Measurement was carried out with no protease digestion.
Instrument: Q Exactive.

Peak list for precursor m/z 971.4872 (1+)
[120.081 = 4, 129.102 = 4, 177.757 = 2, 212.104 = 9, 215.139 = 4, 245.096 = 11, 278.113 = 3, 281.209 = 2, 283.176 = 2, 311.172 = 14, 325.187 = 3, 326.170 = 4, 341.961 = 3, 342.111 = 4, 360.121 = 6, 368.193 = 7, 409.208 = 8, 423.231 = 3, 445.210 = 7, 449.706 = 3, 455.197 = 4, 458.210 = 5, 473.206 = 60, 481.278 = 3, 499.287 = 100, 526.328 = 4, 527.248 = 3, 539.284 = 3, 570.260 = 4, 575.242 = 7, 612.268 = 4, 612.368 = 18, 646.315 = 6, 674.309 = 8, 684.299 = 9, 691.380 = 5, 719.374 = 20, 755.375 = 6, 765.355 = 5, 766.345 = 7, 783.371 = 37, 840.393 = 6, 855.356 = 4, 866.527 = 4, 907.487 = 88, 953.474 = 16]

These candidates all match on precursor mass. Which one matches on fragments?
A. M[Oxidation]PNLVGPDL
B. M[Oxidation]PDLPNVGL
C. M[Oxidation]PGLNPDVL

Option B: M[Oxidation]PDLPNVGL. Counting the matched b and y ions gives 2 for A, 9 for B and 2 for C.

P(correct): 99%
What each peak is:
212.104  internal-PN
245.096  b2
311.172  internal-PNV
325.187  internal-LPN
326.170  internal-PDL
360.121  b3
368.193  internal-PNVG
409.208  b4-CH4SO
445.210  a4
455.197  b4-H2O
473.206  b4
499.287  y5
570.260  b5
612.368  y6
684.299  b6
719.374  b7-CH4SO
755.375  a7
765.355  b7-H2O
766.345  b7-NH3
783.371  b7
840.393  b8
907.487  precursor-CH4SO
953.474  precursor-H2O